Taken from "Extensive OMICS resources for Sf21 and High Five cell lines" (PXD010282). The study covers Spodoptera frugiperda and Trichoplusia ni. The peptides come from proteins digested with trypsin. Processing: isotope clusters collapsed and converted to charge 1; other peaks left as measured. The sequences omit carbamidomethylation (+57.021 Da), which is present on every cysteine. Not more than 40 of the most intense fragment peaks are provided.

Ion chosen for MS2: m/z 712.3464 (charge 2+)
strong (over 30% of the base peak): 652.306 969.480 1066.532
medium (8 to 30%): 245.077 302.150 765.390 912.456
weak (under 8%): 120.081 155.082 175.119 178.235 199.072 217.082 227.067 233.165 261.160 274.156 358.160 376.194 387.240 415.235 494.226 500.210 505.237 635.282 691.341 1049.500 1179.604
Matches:
* EDLPGFIFESNR - 99%
PTMs: none
Elemental formula: C64H94N16O21
Calculated monoisotopic mass: 1422.6779 Da
Explained intensity: 95%
Bond coverage: 9 of 11
Precursor neutral mass: 1422.678 Da
Order taken from the database: E1-D2, S10-N11
Matched peaks: immonium F = 120.081; internal PG = 155.082; y1 = 175.119; a2 = 217.082; b2-H2O = 227.067; internal FI-CO = 233.165; b2 = 245.077; internal FI = 261.160; internal PGF = 302.150; b3 = 358.160; y3 = 376.194; internal LPGF = 415.235; b5-H2O = 494.226; y4 = 505.237; y5-NH3 = 635.282; y5 = 652.306; internal PGFIFE = 691.341; y6 = 765.390; y7 = 912.456; y8 = 969.480; y9-NH3 = 1049.500; y9 = 1066.532